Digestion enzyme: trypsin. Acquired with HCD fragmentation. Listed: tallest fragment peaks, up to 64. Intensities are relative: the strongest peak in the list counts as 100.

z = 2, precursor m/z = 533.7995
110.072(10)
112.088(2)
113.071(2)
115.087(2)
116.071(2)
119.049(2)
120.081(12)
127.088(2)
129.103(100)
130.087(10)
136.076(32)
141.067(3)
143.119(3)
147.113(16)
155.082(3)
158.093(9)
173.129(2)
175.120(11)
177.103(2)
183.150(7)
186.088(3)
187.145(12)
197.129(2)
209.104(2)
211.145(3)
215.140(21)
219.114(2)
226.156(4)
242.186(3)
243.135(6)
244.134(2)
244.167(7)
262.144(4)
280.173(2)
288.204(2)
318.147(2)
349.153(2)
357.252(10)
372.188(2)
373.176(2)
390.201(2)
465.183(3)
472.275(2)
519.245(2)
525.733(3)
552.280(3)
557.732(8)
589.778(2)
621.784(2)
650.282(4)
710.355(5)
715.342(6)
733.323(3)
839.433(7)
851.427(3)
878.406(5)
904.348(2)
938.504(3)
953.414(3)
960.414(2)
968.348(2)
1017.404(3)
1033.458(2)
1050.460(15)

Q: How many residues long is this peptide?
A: The peptide has 9 residues.

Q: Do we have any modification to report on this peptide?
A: No reportable modification.

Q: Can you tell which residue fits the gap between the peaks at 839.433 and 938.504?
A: The two peaks differ by 99.071; this matches valine (V), residue mass 99.068.

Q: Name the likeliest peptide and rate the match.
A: KVGFYDPIK (prob. 0.98)

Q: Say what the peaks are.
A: immonium F = 120.081; y1-H2O = 129.103; y1-NH3 = 130.087; immonium Y = 136.076; y1 = 147.113; b2-NH3 = 211.145; y2-H2O = 242.186; y3 = 357.252; y4 = 472.275; b6 = 710.355; y7 = 839.433; y8 = 938.504

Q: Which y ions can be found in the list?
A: y1, y3, y4, y7 and y8.

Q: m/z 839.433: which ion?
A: That's y7 at m/z 839.433, in other words the last 7 residues (GFYDPIK), charge 1+.